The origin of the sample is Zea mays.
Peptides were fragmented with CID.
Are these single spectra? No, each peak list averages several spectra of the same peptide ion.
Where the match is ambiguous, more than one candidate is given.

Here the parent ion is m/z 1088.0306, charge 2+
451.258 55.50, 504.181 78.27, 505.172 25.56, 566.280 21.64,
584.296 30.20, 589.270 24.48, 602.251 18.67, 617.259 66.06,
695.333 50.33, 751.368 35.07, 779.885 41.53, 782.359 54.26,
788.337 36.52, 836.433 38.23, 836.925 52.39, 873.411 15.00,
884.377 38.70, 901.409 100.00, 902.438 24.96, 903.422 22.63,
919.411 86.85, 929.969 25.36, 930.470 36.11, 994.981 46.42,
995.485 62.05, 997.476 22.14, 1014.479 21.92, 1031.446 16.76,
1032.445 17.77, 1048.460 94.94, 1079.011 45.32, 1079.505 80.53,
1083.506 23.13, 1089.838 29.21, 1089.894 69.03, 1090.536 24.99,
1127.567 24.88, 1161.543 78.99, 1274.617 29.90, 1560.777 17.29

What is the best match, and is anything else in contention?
{"ADMWLGNLLLEHSEDIYR": "high"}

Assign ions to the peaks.
y3 451.258 | b4 504.181 | y4 566.280 | a5 589.270 | b5 617.259 | y5 695.333 | y12++ 751.368 | y13++ 779.885 | y6 782.359 | b7 788.337 | y14++ 836.433 | y14++ isotope 836.925 | a8 873.411 | b8-NH3 884.377 | b8 901.409 | y7 919.411 | y16++ 994.981 | y16++ isotope 995.485 | b9-NH3 997.476 | b9 1014.479 | y8-NH3 1031.446 | y8-NH3 isotope 1032.445 | y8 1048.460 | prec-H2O++ 1079.011 | prec-NH3++ 1079.505 | b10 1127.567 | y9 1161.543 | y10 1274.617

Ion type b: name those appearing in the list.
b4, b5, b7, b8, b9 and b10.

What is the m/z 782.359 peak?
That peak, m/z 782.359, is y6: the last 6 residues (SEDIYR), charge 1+.

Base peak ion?
Peak m/z 901.409 -> b8: the first 8 residues (ADMWLGNL), charge 1+.